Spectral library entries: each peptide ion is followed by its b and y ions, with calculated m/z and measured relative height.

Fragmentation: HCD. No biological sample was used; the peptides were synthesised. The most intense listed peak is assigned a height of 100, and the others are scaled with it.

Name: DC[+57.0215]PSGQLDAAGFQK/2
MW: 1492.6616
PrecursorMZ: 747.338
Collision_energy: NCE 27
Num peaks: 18
147.113 2 y1
275.171 2 y2
276.065 22 b2
422.240 1 y3
460.150 2 b4
479.261 6 y4
550.298 4 y5
609.809 100 y12++
621.336 6 y6
645.230 1 b6
689.825 3 y13++
736.362 9 y7
758.314 2 b7
849.446 9 y8
977.505 3 y9
1034.526 10 y10
1121.559 7 y11
1218.611 30 y12

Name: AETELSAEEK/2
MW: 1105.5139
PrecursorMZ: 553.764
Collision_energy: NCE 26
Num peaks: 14
147.113 3 y1
201.087 58 b2
276.155 7 y2
302.135 9 b3
405.198 8 y3
431.177 6 b4
453.724 10 y8++
476.235 12 y4
544.261 8 b5
563.267 43 y5
676.351 42 y6
805.394 24 y7
831.373 4 b8
906.441 100 y8

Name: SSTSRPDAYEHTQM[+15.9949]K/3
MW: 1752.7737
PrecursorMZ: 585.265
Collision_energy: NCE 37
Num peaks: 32
147.113 20 y1
175.071 42 b2
294.148 33 y2
330.660 22 y5++
395.182 3 y6++
401.688 4 b8++
422.207 9 y3
476.713 3 y7++
483.220 4 b9++
512.232 6 y8++
519.252 21 b5
523.254 41 y4
547.741 2 b10++
616.271 23 b11++
618.272 5 y10++
660.313 31 y5
666.794 21 b12++
696.322 2 y11++
730.824 13 b13++
731.332 100 b7
739.838 8 y12++
789.356 14 y6
790.362 29 y13++
802.369 98 b8
804.341 5 b14++
833.878 9 y14++
952.419 3 y7
965.432 37 b9
1023.456 4 y8
1094.475 62 b10
1231.534 4 b11
1235.536 4 y10

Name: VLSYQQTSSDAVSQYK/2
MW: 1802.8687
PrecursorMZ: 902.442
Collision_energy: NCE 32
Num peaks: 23
147.113 9 y1
213.160 56 b2
300.192 40 b3
310.176 36 y2
438.235 13 y3
463.255 3 b4
525.267 100 y4
591.314 7 b5
624.335 26 y5
695.372 37 y6
719.372 4 b6
752.849 1 y13++
810.399 20 y7
820.420 2 b7
897.431 32 y8
984.463 65 y9
1085.511 85 y10
1109.511 2 b10
1180.548 2 b11
1213.570 44 y11
1341.628 20 y12
1504.691 10 y13
1591.724 19 y14

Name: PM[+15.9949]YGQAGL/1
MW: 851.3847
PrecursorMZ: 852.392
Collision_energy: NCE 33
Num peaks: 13
132.102 2 y1
189.123 4 y2
245.095 100 b2
260.160 6 y3
388.219 7 y4
408.159 38 b3
445.241 6 y5
465.180 24 b4
593.239 37 b5
608.304 21 y6
664.276 24 b6
721.297 7 b7
755.339 2 y7